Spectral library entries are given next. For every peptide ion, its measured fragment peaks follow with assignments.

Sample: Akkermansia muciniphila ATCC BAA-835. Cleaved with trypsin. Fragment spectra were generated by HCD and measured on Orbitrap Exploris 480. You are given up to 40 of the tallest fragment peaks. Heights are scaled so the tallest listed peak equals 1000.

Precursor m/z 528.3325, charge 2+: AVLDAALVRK
- 101.071 ... 38
- 110.071 ... 42
- 129.102 ... 189 y1-H2O
- 136.076 ... 84
- 143.118 ... 230 a2
- 147.113 ... 45 y1
- 157.133 ... 41
- 171.113 ... 173 b2
- 175.119 ... 68
- 204.134 ... 82
- 212.103 ... 37
- 230.077 ... 144
- 230.113 ... 58
- 261.156 ... 42
- 297.193 ... 37
- 301.115 ... 89
- 303.214 ... 68 y2
- 325.188 ... 61
- 340.198 ... 133
- 354.214 ... 80
- 358.208 ... 1000
- 382.208 ... 133
- 397.221 ... 78
- 400.221 ... 61
- 415.230 ... 601
- 443.279 ... 166 y8^2
- 492.820 ... 43
- 510.304 ... 228
- 515.367 ... 61 y4
- 586.405 ... 111 y5
- 613.307 ... 156
- 644.401 ... 66
- 657.440 ... 170 y6
- 684.346 ... 251
- 743.477 ... 54
- 755.382 ... 160
- 772.468 ... 284 y7
- 826.420 ... 71
- 845.373 ... 44
- 885.552 ... 298 y8
Assignment confidence: 99%

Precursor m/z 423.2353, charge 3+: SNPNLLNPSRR
- 104.053 ... 115
- 110.071 ... 257
- 129.102 ... 246
- 157.060 ... 105
- 171.113 ... 86
- 172.115 ... 123
- 175.119 ... 295 y1
- 185.055 ... 190 b2-NH3
- 187.144 ... 366
- 202.082 ... 190 b2
- 210.124 ... 189
- 212.102 ... 91
- 217.137 ... 654
- 230.077 ... 136
- 245.131 ... 160
- 322.187 ... 117
- 337.677 ... 493
- 356.209 ... 180 y9^3
- 382.871 ... 109
- 402.234 ... 193
- 419.240 ... 238
- 428.262 ... 158 y7^2
- 434.725 ... 113
- 476.259 ... 670
- 485.285 ... 319 y8^2
- 488.258 ... 408
- 525.299 ... 102 y9-NH3^2
- 533.809 ... 992 y9^2
- 547.299 ... 203 b10^2
- 577.296 ... 157
- 591.212 ... 87
- 601.341 ... 1000
- 609.222 ... 148
- 629.357 ... 102 y5
- 630.363 ... 215
- 632.329 ... 104
- 644.352 ... 460
- 674.346 ... 208
- 714.444 ... 122
- 731.375 ... 674
Assignment confidence: 99%